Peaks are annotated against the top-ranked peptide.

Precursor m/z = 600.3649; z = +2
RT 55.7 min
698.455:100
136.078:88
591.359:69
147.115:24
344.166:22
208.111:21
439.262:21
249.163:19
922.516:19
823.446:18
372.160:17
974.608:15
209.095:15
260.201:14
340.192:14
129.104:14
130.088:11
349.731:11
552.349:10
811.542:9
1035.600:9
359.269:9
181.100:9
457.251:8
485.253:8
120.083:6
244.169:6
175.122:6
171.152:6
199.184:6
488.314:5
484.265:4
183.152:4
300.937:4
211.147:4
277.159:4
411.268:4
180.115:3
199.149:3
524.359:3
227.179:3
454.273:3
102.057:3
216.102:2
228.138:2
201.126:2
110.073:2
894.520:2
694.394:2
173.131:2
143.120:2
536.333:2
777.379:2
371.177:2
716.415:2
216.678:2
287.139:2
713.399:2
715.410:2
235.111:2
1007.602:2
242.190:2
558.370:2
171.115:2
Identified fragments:
- 102.057: imm. E
- 129.104: y1-H2O+
- 130.088: y1-NH3+
- 136.078: imm. Y
- 147.115: y1+
- 183.152: LP-CO internal
- 208.111: b2-H2O+
- 209.095: b2-NH3+
- 211.147: LP internal
- 242.190: y2-H2O+
- 249.163: YL-CO internal
- 260.201: y2+
- 277.159: YL internal
- 340.192: PLE internal
- 349.731: y6++
- 359.269: y3+
- 371.177: b3-H2O+
- 372.160: b3-NH3+
- 439.262: PLEV internal
- 484.265: b4-H2O+
- 488.314: y4+
- 536.333: y9++
- 552.349: PLEVI internal
- 591.359: prec-H2O++
- 698.455: y6+
- 713.399: PYLPLE internal
- 811.542: y7+
- 823.446: b7-H2O+
- 922.516: b8-H2O+
- 974.608: y8+
- 1035.600: b9-H2O+
Putative peptide: QPYLPLEVIK
Posterior probability: 99%
PTMs: none
Chemical formula: C58H94N12O15
Matched intensity: 80%
Backbone bonds with an ion: 8 of 9
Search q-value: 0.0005
Order taken from the database: P5-L6

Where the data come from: Sample details: material: bacterial cells; medium: meat simulation medium; time: exponential growth phase. Proteins were cut into peptides with trypsin. Acquired on Q Exactive HF-X with HCD.